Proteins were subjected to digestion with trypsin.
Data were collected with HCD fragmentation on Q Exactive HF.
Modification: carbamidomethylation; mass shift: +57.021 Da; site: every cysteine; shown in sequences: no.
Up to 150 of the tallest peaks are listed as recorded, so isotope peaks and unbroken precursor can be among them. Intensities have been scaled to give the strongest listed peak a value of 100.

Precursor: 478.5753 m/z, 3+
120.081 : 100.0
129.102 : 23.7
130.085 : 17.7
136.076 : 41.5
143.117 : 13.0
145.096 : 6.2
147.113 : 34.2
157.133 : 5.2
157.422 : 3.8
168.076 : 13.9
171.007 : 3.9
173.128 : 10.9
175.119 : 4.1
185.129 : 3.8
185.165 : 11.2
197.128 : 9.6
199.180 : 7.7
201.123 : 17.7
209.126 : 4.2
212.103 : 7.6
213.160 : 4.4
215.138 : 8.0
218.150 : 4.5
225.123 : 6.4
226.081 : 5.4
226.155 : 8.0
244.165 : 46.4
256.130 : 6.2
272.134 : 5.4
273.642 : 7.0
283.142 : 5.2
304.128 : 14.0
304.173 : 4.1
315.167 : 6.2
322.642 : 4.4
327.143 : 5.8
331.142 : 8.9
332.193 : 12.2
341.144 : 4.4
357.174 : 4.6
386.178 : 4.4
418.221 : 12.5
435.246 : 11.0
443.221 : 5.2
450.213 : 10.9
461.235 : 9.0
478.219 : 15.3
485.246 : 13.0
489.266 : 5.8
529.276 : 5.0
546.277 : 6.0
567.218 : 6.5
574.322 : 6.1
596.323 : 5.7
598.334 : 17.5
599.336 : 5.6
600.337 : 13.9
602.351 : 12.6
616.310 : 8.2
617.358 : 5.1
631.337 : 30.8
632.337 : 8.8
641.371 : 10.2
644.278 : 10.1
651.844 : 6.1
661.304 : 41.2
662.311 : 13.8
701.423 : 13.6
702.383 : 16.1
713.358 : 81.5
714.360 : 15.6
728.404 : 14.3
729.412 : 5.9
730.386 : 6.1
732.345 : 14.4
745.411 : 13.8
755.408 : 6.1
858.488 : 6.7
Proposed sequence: RFNQDAAGIENAK (prob. 0.99)
Calculated mass: 1432.7059 Da | Explained intensity: 41% | Precursor neutral mass: 1432.704 Da | Stretches of unproven order: R1-F2
Identified fragments: 120.081 (imm. F) | 129.102 (y1-H2O) | 130.085 (y1-NH3) | 147.113 (y1) | 201.123 (y2-NH3) | 218.150 (y2) | 273.642 (b4(2+)) | 304.173 (b2) | 315.167 (y3-NH3) | 322.642 (b5-NH3(2+)) | 332.193 (y3) | 357.174 (int IEN) | 418.221 (b3) | 443.221 (y4-H2O) | 461.235 (y4) | 546.277 (b4) | 574.322 (y5) | 631.337 (y6) | 632.337 (y6 13C) | 644.278 (b5-NH3) | 661.304 (b5) | 662.311 (b5 13C) | 702.383 (y7) | 732.345 (b6) | 755.408 (y8-H2O)